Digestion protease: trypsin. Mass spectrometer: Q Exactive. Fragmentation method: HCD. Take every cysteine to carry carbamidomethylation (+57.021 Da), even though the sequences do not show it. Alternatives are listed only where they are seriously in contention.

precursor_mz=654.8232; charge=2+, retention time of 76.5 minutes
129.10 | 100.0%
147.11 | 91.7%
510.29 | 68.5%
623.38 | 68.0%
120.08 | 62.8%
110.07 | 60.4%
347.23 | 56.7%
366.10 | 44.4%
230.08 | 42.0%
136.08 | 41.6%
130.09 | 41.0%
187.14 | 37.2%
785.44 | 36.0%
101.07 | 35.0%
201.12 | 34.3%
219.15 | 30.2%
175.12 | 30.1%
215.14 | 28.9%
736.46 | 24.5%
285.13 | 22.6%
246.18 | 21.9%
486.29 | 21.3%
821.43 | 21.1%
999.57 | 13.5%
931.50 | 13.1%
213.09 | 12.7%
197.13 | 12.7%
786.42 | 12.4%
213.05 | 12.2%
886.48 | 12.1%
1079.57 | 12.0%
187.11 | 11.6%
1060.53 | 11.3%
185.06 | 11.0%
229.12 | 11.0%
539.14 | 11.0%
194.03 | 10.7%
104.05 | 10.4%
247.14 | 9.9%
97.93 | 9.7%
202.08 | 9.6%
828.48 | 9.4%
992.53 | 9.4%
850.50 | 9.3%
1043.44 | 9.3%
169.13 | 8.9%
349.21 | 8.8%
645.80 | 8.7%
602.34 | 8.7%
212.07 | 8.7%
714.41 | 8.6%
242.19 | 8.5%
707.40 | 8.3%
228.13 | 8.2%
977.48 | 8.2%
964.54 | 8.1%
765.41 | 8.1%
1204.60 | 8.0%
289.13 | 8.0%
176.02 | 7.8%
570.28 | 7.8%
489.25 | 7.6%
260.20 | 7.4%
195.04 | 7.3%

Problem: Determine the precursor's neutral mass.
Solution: 1307.632 Da, from (m/z − 1.00728) × 2.

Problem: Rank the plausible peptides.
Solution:
- DNDNNILYTVK	secure, 99%

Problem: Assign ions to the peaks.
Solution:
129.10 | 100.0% [y1-H2O]
147.11 | 91.7% [y1]
510.29 | 68.5% [y4]
623.38 | 68.0% [y5]
120.08 | 62.8% [none]
110.07 | 60.4% [none]
347.23 | 56.7% [y3]
366.10 | 44.4% [none]
230.08 | 42.0% [b2]
136.08 | 41.6% [imm(Y)]
130.09 | 41.0% [y1-NH3]
187.14 | 37.2% [none]
785.44 | 36.0% [none]
101.07 | 35.0% [none]
201.12 | 34.3% [none]
219.15 | 30.2% [none]
175.12 | 30.1% [none]
215.14 | 28.9% [none]
736.46 | 24.5% [y6]
285.13 | 22.6% [none]
246.18 | 21.9% [y2]
486.29 | 21.3% [none]
821.43 | 21.1% [none]
999.57 | 13.5% [none]
931.50 | 13.1% [none]
213.09 | 12.7% [none]
197.13 | 12.7% [none]
786.42 | 12.4% [none]
213.05 | 12.2% [b2-NH3]
886.48 | 12.1% [none]
1079.57 | 12.0% [y9]
187.11 | 11.6% [none]
1060.53 | 11.3% [none]
185.06 | 11.0% [none]
229.12 | 11.0% [none]
539.14 | 11.0% [none]
194.03 | 10.7% [none]
104.05 | 10.4% [none]
247.14 | 9.9% [none]
97.93 | 9.7% [none]
202.08 | 9.6% [a2]
828.48 | 9.4% [none]
992.53 | 9.4% [none]
850.50 | 9.3% [y7]
1043.44 | 9.3% [none]
169.13 | 8.9% [none]
349.21 | 8.8% [none]
645.80 | 8.7% [none]
602.34 | 8.7% [none]
212.07 | 8.7% [b2-H2O]
714.41 | 8.6% [none]
242.19 | 8.5% [none]
707.40 | 8.3% [none]
228.13 | 8.2% [none]
977.48 | 8.2% [none]
964.54 | 8.1% [y8]
765.41 | 8.1% [none]
1204.60 | 8.0% [none]
289.13 | 8.0% [none]
176.02 | 7.8% [none]
570.28 | 7.8% [none]
489.25 | 7.6% [none]
260.20 | 7.4% [none]
195.04 | 7.3% [none]